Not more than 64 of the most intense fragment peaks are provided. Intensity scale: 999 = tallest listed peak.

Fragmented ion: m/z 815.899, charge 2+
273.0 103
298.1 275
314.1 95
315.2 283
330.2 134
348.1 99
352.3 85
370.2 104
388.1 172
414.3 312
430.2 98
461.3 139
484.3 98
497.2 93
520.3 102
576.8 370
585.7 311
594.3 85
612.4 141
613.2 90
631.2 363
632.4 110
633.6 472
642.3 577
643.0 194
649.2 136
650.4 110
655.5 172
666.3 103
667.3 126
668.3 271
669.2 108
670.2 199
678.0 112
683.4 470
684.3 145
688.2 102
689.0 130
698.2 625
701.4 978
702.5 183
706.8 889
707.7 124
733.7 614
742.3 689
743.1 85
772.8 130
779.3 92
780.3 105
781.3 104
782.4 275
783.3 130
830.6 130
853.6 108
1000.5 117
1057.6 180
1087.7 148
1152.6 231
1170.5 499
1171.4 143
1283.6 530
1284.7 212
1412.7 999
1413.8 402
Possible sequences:
  (+42.01)-SAQTNSGIQQLLEAE: very strong, 99%
Elemental formula: C67H111N19O28
Calculated mass: 1629.7846 Da
Share of listed intensity explained: 28%
Bond coverage: 8 of 14
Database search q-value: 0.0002
Source protein: V-type proton ATPase subunit G (vma10, O74174)
Residues: 2-16
Measured neutral mass: 1629.783 Da
Labelled peaks: y3-H2O 330.2, y3 348.1, b4 430.2, y4 461.3, b6 631.2, b7-H2O 670.2, b7 688.2, y9 1000.5, b10 1057.6, y10 1087.7, b11 1170.5, b11 isotope 1171.4, b12 1283.6, b12 isotope 1284.7, b13 1412.7, b13 isotope 1413.8

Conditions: Organism(s): Schizosaccharomyces pombe OY26. Recorded for this sample: strain: oy26; material: whole cell lysate; extract: in-gel digest with GluC. The peptides result from digestion with Glu-C. How were the spectra acquired? On LTQ Orbitrap Elite, using CID. Fragment m/z values are accurate only to about 0.5.